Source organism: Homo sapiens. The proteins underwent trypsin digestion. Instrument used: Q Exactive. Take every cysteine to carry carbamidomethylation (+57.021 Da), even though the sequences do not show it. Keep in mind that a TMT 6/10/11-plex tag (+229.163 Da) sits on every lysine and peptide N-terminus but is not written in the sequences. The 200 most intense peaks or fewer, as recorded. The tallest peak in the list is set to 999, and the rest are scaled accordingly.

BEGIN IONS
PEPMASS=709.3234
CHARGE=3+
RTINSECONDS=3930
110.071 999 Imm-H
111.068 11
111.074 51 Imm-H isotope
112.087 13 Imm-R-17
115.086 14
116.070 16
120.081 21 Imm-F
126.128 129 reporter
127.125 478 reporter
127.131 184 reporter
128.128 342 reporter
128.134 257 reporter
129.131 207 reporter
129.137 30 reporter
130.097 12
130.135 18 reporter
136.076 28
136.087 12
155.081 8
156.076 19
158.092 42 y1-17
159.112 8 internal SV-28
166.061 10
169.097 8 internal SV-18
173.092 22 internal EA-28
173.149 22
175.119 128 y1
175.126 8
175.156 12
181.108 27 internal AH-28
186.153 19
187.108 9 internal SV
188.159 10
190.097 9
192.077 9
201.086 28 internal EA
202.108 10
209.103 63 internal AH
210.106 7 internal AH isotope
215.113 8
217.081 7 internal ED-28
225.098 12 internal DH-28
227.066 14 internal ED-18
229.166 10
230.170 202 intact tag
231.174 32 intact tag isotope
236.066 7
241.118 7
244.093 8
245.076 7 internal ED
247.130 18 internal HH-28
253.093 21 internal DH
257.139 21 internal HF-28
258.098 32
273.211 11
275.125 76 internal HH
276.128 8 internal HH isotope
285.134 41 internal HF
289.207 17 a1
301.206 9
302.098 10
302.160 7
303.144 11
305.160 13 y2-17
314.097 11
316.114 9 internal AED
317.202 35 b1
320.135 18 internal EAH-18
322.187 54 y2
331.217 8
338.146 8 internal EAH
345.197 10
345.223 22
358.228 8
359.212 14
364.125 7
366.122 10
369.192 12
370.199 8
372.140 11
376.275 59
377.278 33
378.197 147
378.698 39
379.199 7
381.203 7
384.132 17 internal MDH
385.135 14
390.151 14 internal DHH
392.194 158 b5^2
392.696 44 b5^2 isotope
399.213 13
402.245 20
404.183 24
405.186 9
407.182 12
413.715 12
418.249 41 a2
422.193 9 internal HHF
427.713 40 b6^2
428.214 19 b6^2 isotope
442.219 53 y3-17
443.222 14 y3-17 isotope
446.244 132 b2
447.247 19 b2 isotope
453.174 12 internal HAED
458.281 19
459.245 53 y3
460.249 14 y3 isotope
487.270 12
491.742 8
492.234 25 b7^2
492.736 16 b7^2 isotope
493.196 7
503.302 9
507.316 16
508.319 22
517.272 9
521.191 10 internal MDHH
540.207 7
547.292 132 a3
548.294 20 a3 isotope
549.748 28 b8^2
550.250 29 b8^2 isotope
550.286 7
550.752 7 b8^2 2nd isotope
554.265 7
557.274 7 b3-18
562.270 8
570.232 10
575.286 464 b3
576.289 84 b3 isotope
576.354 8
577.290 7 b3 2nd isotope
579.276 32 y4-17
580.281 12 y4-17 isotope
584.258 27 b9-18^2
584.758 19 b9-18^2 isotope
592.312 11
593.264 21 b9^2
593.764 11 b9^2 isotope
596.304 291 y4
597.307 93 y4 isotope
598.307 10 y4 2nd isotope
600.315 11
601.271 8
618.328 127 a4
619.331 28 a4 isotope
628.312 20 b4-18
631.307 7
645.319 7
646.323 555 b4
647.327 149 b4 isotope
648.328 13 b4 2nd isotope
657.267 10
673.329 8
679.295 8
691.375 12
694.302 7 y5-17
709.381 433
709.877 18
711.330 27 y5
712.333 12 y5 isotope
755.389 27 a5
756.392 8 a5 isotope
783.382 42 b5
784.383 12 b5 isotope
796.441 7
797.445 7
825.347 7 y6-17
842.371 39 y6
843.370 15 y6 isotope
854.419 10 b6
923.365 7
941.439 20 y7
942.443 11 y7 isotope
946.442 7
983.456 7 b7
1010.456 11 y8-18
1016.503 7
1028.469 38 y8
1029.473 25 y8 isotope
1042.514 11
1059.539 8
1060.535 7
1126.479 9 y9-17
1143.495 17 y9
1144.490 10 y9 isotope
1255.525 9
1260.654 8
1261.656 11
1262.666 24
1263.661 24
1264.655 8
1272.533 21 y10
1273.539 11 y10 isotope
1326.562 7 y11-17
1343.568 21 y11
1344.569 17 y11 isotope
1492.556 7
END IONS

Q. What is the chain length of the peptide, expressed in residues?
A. 16 residues long.

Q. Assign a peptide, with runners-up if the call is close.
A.
  SEEAHAEDSVMDHHFR 99%

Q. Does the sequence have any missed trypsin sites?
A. Missed sites: 0.

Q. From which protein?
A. SERPINE1 mRNA-binding protein 1 (SERBP1, Q8NC51), residues 330 to 345.

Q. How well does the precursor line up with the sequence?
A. The theoretical value, m/z 709.3235, yields a relative error of -0.1 ppm.